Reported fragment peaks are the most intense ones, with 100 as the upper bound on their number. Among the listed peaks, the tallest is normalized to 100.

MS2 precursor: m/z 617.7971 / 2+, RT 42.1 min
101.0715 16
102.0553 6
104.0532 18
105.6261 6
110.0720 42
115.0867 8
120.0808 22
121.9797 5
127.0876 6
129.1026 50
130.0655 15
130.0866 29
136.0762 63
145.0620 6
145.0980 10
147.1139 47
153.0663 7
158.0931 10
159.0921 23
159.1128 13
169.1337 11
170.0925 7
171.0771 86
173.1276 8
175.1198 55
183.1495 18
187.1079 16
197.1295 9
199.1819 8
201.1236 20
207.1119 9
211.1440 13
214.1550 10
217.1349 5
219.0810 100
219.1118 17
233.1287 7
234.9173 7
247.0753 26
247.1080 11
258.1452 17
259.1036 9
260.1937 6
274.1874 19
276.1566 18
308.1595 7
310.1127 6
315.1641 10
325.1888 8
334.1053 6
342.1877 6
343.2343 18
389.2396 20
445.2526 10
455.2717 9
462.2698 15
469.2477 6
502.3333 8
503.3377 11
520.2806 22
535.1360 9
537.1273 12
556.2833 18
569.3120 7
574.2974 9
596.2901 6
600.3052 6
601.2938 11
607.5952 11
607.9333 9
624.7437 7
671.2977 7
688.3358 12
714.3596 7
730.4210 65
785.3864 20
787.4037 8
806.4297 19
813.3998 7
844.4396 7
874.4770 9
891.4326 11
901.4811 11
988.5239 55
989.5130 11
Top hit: DMSGNPIMLEK
Probability: 99%
Formula: C51H87N13O18S2; Monoisotopic mass: 1233.5733 Da; Share of listed intensity explained: 37%; Backbone bonds with an ion: 7 of 10; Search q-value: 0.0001; Protein: Protoporphyrinogen oxidase (HEM14, P40012); Residues: 59-69; Taxon: Saccharomyces cerevisiae; Neutral mass: 1233.580 Da; Order not shown by the fragments: D1-M2, G4-N5, P6-I7
Marked peaks: imm E (102.0553); imm M (104.0532); y1-H2O (129.1026); y1-NH3 (130.0866); y1 (147.1139); a2 (219.0810); b2 (247.0753); y2-H2O (258.1452); internal SGN (259.1036); y2 (276.1566); internal NPI (325.1888); b3 (334.1053); internal PIM (342.1877); y3 (389.2396); internal PIML (455.2717); y4 (520.2806); y6 (730.4210); y8 (901.4811); y9 (988.5239)

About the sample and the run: Sample origin: Saccharomyces cerevisiae. Recorded for this sample: material: mitochondria; genotype: fmp40 deletion; method: Orbitrap Exploris 480, DDA positive mode. Protein cleavage by trypsin. The experiment used HCD for fragmentation.